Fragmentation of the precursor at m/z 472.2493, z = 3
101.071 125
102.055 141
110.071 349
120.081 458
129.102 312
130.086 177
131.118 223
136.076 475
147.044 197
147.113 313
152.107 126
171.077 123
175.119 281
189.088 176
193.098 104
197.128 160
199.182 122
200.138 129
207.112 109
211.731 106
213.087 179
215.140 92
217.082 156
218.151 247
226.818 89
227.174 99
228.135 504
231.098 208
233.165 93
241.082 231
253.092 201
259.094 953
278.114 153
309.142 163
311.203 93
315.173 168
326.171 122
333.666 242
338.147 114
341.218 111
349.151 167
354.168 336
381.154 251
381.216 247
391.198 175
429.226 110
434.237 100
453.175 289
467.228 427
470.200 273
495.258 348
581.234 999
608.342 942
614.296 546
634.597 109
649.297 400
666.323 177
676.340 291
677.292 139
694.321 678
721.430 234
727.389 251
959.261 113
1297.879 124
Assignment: AEHDQLLLNYAK - confident, 99%
Mods: none
Molecular formula: C63H99N17O20
Monoisotopic mass: 1413.7252 Da
Precursor mass error: +0.6 ppm
Share of listed intensity explained: 44%
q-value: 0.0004
Protein's organism: Homo sapiens
Neutral mass: 1413.726 Da
Order taken from the database: A1-H3
Peak annotations: 101.071 is imm(Q) | 102.055 is imm(E) | 110.071 is imm(H) | 129.102 is y1-H2O | 130.086 is y1-NH3 | 136.076 is imm(Y) | 147.113 is y1 | 200.138 is y2-H2O | 218.151 is y2 | 338.147 is b3 | 341.218 is internal-LLN | 349.151 is internal-NYA | 381.154 is internal-HDQ | 381.216 is y3 | 391.198 is internal-LNY | 453.175 is b4 | 495.258 is y4 | 581.234 is b5 | 608.342 is y5 | 666.323 is a6 | 677.292 is b6-NH3 | 694.321 is b6 | 721.430 is y6

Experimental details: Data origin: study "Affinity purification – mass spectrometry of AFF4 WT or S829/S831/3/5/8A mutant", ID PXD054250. Sample species: Homo sapiens. The sample: strain: HEK293T; material: cells; treatment: insulin; dose: 100 nM; time: 30 min; extract: anti-FLAG immunoprecipitation. Protein cleavage by trypsin. Mass spectrometer used: Orbitrap Fusion Lumos. Processing: isotope clusters collapsed and converted to charge 1; other peaks left as measured.